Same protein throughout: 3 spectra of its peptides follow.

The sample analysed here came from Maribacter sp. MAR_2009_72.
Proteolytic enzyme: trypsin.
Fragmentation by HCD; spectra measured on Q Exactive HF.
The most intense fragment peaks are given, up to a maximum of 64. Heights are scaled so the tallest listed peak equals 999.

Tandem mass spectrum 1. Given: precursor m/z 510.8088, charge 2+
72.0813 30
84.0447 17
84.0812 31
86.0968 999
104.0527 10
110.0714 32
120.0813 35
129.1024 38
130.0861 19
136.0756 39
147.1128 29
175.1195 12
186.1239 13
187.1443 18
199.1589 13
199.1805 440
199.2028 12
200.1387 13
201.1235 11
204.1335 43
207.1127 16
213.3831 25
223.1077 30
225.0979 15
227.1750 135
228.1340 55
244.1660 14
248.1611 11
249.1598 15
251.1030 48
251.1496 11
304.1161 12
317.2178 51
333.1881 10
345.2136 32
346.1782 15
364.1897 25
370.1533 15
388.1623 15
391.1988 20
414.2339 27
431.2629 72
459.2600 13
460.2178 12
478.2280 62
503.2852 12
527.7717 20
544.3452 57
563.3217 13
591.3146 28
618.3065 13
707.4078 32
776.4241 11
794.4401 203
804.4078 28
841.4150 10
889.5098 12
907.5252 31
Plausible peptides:
1. ILSYINIGK: 99%
Peaks accounted for:
84.08 → imm(K-NH3)
86.10 → imm(L/I)
129.10 → y_1-H2O
130.09 → y_1-NH3
136.08 → imm(Y)
147.11 → y_1
186.12 → y_2-H2O
199.18 → a_2
200.14 → IN-CO internal
201.12 → LS internal
204.13 → y_2
223.11 → SY-CO internal
227.18 → b_2
228.13 → IN internal
251.10 → SY internal
317.22 → y_3
391.20 → YIN internal
414.23 → y_4-NH3
431.26 → y_4
459.26 → b_4-H2O
478.23 → SYIN internal
544.35 → y_5
707.41 → y_6
776.42 → y_7-H2O
794.44 → y_7
889.51 → y_8-H2O
907.53 → y_8

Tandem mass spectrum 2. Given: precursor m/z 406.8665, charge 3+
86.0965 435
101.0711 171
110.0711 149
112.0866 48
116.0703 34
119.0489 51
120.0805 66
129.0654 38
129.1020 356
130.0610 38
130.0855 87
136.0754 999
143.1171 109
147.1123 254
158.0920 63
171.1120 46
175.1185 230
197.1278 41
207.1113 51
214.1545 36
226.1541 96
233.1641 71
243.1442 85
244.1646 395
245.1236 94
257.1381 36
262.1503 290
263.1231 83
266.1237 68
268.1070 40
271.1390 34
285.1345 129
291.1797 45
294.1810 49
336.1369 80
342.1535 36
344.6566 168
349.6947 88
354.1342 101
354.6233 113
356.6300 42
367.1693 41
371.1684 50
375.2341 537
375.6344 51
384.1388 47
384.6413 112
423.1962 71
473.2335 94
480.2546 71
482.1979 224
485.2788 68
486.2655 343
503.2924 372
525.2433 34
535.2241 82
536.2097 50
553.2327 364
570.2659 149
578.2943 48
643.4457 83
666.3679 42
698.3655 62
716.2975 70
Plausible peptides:
1. DTHQAYQISR: 99%
Peaks accounted for:
86.10 → imm(L/I)
101.07 → imm(Q)
110.07 → imm(H)
112.09 → imm(R-NH3)
136.08 → imm(Y)
158.09 → y_1-NH3
175.12 → y_1
243.14 → y_4-H2O++
245.12 → y_2-NH3
262.15 → y_2
266.12 → HQ internal
367.17 → THQ internal
375.23 → y_3
482.20 → b_4
485.28 → y_4-H2O
486.27 → y_4-NH3
503.29 → y_4
525.24 → a_5
535.22 → b_5-H2O
536.21 → b_5-NH3
553.23 → b_5
716.30 → b_6

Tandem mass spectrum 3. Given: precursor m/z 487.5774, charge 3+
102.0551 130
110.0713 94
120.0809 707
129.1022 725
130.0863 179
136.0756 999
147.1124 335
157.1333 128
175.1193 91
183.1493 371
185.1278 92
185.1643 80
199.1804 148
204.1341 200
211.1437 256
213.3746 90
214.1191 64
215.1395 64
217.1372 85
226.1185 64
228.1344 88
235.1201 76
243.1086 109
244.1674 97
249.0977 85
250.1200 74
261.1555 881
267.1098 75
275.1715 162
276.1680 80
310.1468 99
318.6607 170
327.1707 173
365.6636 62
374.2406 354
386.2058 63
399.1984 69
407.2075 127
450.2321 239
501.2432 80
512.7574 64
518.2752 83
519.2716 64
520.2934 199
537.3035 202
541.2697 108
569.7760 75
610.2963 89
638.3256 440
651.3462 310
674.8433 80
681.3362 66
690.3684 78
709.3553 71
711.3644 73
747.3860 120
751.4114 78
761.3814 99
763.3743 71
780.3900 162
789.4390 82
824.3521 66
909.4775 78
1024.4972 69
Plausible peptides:
1. FKNQYENYIGGK: 99%
Peaks accounted for:
102.06 → imm(E)
120.08 → imm(F)
129.10 → y_1-H2O
130.09 → y_1-NH3
136.08 → imm(Y)
147.11 → y_1
204.13 → y_2
228.13 → IGG internal
243.11 → NQ internal
261.16 → y_3
276.17 → b_2
374.24 → y_4
501.24 → b_4-NH3
518.28 → b_4
537.30 → y_5
651.35 → y_6
681.34 → b_5
780.39 → y_7

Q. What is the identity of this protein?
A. Aldehyde dehydrogenase (SAMN05192540_2113, A0A1H4P0S4, Maribacter dokdonensis).

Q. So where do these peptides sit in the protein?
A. FKNQYENYIGGK (17-28), ILSYINIGK (354-362), DTHQAYQISR (439-448).

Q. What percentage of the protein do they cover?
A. Of 507 residues, they cover 31 (6%).